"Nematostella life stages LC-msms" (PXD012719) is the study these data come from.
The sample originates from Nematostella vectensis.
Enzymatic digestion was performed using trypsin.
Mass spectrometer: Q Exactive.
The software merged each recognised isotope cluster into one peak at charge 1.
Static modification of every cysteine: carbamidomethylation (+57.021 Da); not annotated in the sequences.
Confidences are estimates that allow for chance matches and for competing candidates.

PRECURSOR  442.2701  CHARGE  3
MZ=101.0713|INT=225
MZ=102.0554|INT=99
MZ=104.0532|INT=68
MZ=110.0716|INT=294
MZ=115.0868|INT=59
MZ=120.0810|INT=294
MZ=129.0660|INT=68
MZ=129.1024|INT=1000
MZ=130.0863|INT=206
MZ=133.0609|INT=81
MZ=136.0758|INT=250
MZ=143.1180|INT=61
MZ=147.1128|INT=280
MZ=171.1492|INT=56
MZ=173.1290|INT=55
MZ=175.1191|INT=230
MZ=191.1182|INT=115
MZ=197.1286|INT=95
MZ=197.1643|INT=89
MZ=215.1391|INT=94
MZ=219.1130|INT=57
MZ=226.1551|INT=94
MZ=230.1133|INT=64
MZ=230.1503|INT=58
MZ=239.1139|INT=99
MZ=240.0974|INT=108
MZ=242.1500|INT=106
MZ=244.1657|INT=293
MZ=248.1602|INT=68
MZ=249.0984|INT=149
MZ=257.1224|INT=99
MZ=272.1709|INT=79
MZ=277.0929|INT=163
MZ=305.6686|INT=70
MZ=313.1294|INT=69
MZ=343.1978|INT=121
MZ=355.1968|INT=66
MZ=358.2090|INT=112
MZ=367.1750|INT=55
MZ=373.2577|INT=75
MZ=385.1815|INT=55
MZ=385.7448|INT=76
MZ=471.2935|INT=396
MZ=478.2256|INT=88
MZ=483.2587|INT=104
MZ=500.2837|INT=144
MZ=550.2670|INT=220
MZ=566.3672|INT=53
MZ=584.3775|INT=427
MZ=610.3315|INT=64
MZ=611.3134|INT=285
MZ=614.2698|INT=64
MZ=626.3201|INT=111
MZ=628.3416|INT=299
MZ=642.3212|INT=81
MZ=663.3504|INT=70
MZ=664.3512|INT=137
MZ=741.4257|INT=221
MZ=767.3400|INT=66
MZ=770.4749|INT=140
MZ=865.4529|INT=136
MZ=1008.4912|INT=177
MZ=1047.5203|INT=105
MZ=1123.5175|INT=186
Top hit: KTQLLLQQQPK
Confidence: secure
PTMs: none | Error: +0.8 ppm | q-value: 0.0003 | Source protein: Eukaryotic translation initiation factor 4 gamma 2 (NEMVEDRAFT_v1g130495, A7ST03) | Location: 255-265
Annotation: 129.1024 -> y1-H2O+, 584.3775 -> b5+, 471.2935 -> b4+, 628.3416 -> y5+, 244.1657 -> y2+, 611.3134 -> y5-NH3+, 147.1128 -> y1+, 101.0713 -> imm Q, 741.4257 -> y6+, 130.0863 -> y1-NH3+, 500.2837 -> y4+, 343.1978 -> int TQL, 358.2090 -> b3+, 483.2587 -> y4-NH3+, 226.1551 -> y2-H2O+, 355.1968 -> y3-NH3+, 230.1503 -> b2+, 385.1815 -> int QQQ, 566.3672 -> b5-H2O+